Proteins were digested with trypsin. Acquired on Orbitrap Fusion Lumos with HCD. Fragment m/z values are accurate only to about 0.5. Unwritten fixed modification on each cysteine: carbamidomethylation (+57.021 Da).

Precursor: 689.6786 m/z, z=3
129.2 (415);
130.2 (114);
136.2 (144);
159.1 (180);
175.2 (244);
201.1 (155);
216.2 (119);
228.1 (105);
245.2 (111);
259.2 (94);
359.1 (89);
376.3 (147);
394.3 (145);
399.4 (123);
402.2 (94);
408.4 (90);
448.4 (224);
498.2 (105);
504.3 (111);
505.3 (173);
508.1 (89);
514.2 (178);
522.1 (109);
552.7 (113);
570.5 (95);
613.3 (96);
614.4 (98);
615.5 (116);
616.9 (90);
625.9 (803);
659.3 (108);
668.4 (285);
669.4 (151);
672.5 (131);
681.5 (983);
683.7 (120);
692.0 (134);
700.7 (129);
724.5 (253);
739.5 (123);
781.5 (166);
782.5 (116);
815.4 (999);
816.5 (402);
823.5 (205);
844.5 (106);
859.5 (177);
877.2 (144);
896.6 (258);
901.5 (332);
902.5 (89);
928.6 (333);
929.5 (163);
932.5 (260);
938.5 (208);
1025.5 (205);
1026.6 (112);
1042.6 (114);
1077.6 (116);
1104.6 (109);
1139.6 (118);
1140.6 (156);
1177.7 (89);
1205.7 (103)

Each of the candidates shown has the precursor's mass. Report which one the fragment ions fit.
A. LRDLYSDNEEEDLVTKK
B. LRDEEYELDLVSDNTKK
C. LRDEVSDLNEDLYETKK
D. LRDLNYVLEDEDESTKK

Answer: C (LRDEVSDLNEDLYETKK). The counts of b and y ions that match are 3 for A, 5 for B, 17 for C and 3 for D.

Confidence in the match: near certain, 99%
Identified fragments:
mz,ion
129.2,y1-H2O
136.2,Y immonium
376.3,y3
408.4,b7^2
505.3,y4
514.2,b4
522.1,b9^2
570.5,y9^2
613.3,b5
668.4,y5
669.4,y5 M+1
781.5,y6
815.4,b7
816.5,b7 M+1
896.6,y7
928.6,b8
929.5,b8 M+1
1025.5,y8
1026.6,y8 M+1
1042.6,b9
1139.6,y9